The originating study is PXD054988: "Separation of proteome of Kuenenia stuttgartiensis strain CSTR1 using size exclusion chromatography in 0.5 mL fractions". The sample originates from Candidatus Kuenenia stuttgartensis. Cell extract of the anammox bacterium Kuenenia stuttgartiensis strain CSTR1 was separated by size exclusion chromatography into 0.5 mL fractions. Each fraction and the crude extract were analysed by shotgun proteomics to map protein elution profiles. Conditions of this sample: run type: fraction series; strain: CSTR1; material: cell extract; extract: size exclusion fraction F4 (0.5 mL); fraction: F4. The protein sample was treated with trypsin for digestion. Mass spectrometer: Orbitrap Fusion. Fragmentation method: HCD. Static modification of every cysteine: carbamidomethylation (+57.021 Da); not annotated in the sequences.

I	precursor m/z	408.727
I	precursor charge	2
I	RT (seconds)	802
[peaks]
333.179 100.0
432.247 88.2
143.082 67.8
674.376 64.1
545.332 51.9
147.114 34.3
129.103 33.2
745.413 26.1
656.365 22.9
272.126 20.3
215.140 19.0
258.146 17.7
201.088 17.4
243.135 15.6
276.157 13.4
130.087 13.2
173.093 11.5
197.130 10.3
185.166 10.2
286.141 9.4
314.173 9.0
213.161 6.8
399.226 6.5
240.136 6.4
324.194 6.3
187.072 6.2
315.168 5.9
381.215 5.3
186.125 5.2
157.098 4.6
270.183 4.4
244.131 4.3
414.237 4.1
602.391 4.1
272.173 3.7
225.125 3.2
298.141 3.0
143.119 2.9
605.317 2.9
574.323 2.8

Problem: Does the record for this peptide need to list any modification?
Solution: The answer is no.

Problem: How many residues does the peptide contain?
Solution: A total of 8 residues.

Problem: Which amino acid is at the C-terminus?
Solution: K, lysine.

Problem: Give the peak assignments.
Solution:
y3	333.18
y4	432.25
b2	143.08
y6	674.38
y5	545.33
y1	147.11
y1-H2O	129.10
y7	745.41
y6-H2O	656.37
b3	272.13
internal EI-CO	215.14
y2-H2O	258.15
internal AE	201.09
internal EI	243.14
y2	276.16
y1-NH3	130.09
internal AE-CO	173.09
internal IV-CO	185.17
internal VGE	286.14
internal AEI	314.17
internal IV	213.16
internal EIVG	399.23
internal GE	187.07
y3-H2O	315.17
internal VG	157.10
internal IVG	270.18
a3	244.13
y4-H2O	414.24
internal EI-H2O	225.13

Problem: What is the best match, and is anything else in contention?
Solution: AAEIVGEK (confidence 0.99)

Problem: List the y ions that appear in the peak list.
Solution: y1, y2, y3, y4, y5, y6 and y7.

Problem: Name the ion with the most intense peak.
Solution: The signal at m/z 333.179 is annotated y3: the last 3 residues (GEK), charge 1+.

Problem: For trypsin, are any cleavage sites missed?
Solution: The peptide contains none.

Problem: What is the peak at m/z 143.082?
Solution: m/z 143.082 is labelled b2, which refers to the first 2 residues (AA), charge 1+.